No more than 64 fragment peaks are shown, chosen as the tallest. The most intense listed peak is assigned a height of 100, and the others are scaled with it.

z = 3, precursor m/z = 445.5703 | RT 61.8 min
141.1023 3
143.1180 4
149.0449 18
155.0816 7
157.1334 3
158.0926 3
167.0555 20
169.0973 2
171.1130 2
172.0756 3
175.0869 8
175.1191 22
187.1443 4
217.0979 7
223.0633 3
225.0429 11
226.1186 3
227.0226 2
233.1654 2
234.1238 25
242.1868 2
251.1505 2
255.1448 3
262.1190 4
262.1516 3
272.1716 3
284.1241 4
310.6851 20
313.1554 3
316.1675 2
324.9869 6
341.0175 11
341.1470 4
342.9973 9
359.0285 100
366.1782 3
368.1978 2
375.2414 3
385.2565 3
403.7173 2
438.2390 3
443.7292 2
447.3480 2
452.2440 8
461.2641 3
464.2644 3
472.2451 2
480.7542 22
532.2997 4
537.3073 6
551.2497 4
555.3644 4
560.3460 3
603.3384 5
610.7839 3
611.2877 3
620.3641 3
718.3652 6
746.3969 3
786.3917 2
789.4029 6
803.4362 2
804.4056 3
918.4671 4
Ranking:
- NFIGPADAAFRR - 99%
Molecular formula: C60H91N19O16; Precursor mass error: -0.0 ppm; Share of listed intensity explained: 33%; Protein: Hemopexin (HPX, F6X1I8); Organism: Equus caballus; Precursor neutral mass: 1333.689 Da; Stretches of unproven order: N1-F2, A8-R11
Assignments:
141.1023 3 n/a
143.1180 4 n/a
149.0449 18 n/a
155.0816 7 n/a
157.1334 3 n/a
158.0926 3 y1-NH3
167.0555 20 n/a
169.0973 2 n/a
171.1130 2 n/a
172.0756 3 n/a
175.0869 8 n/a
175.1191 22 y1
187.1443 4 n/a
217.0979 7 n/a
223.0633 3 n/a
225.0429 11 n/a
226.1186 3 int. GPA
227.0226 2 n/a
233.1654 2 n/a
234.1238 25 a2
242.1868 2 n/a
251.1505 2 n/a
255.1448 3 n/a
262.1190 4 b2
262.1516 3 n/a
272.1716 3 n/a
284.1241 4 int. PAD
310.6851 20 y5^2+
313.1554 3 n/a
316.1675 2 n/a
324.9869 6 n/a
341.0175 11 n/a
341.1470 4 int. GPAD
342.9973 9 n/a
359.0285 100 n/a
366.1782 3 n/a
368.1978 2 y6^2+
375.2414 3 n/a
385.2565 3 n/a
403.7173 2 y7^2+
438.2390 3 n/a
443.7292 2 y8-NH3^2+
447.3480 2 n/a
452.2440 8 y8^2+
461.2641 3 y3-NH3
464.2644 3 n/a
472.2451 2 y9-NH3^2+
480.7542 22 y9^2+
532.2997 4 y4-NH3
537.3073 6 n/a
551.2497 4 n/a
555.3644 4 n/a
560.3460 3 n/a
603.3384 5 y5-NH3
610.7839 3 n/a
611.2877 3 n/a
620.3641 3 y5
718.3652 6 y6-NH3
746.3969 3 n/a
786.3917 2 n/a
789.4029 6 y7-NH3
803.4362 2 n/a
804.4056 3 n/a
918.4671 4 n/a

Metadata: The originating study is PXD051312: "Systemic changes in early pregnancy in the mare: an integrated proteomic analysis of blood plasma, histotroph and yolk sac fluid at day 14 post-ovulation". The sample originates from Equus caballus. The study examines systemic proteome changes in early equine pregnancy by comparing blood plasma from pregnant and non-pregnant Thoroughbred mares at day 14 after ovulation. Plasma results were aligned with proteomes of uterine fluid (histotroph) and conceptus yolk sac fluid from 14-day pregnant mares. Digested with trypsin. Fragment ions were generated by HCD.